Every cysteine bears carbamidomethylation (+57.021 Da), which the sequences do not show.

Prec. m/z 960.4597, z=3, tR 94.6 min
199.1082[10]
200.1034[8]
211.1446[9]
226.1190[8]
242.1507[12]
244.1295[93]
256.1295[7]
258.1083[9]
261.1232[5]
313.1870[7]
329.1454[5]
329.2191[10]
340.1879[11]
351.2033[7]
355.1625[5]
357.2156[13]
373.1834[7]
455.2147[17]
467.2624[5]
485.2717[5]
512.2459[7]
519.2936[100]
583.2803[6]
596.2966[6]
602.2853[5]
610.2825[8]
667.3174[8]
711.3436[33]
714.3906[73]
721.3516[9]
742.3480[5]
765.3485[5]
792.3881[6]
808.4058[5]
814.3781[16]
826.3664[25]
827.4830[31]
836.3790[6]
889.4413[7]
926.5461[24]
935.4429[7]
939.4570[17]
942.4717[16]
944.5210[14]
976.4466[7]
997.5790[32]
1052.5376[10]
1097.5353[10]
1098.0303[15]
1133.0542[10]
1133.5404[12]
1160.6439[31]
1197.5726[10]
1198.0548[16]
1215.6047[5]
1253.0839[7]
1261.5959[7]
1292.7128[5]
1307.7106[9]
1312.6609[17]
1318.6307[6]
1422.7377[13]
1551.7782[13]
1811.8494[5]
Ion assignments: -
Proposed peptide: unknown
Neutral mass: 2878.357 Da

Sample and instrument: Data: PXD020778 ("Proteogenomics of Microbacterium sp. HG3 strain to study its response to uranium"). This one is from Microbacterium sp. The sample: strain: HG3. Protein digestion was performed with trypsin. The data come from Q Exactive HF.